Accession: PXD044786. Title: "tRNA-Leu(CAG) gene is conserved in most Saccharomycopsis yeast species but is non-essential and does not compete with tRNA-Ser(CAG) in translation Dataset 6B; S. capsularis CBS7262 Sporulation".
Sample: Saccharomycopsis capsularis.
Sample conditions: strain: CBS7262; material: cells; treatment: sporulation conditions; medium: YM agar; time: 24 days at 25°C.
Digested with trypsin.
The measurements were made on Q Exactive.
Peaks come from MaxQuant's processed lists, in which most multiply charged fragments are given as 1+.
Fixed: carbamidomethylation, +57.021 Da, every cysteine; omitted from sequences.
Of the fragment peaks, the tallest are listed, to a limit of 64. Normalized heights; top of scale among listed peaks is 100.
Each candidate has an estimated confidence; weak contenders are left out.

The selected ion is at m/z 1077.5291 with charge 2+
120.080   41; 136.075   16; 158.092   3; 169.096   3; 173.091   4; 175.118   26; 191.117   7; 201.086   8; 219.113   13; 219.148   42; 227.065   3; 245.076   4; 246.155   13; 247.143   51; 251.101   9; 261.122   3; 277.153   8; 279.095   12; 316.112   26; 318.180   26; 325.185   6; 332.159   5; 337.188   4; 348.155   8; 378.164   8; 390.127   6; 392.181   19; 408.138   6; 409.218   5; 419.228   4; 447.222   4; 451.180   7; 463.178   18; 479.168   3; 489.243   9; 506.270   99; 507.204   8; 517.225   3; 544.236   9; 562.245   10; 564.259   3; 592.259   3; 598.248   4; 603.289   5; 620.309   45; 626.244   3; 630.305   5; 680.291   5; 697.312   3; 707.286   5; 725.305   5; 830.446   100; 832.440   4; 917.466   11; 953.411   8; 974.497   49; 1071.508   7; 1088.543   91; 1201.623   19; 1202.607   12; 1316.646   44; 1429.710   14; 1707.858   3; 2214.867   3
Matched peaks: 175.118 [y1], 246.155 [y2], 506.270 [y4], 620.309 [y5], 830.446 [y7], 917.466 [y8], 974.497 [y9], 1088.543 [y10], 1201.623 [y11], 1316.646 [y12], 247.143 [b2], 318.180 [b3], 447.222 [b4], 562.245 [b5], 725.305 [b6], 953.411 [b8], 158.092 [y1-NH3], 489.243 [y4-NH3], 603.289 [y5-NH3], 1071.508 [y10-NH3], 544.236 [b5-H2O], 219.148 [a2], 419.228 [a4], 697.312 [a6], 173.091 [int AE-CO], 191.117 [int FA-CO], 201.086 [int AE], 219.113 [int FA], 227.065 [int ED-H2O], 245.076 [int ED], 251.101 [int DY-CO], 261.122 [int P[+15.9949]F], 277.153 [int YL], 279.095 [int DY], 316.112 [int AED], 325.185 [int PIN], 332.159 [int P[+15.9949]FA], 348.155 [int FAE], 390.127 [int EDY-H2O], 392.181 [int DYL], 408.138 [int EDY], 463.178 [int FAED], 507.204 [int DYLD], 120.080 [immonium F], 136.075 [immonium Y]
Top hit: VFAEDYLDINGSPINP[+15.9949]FAR 60%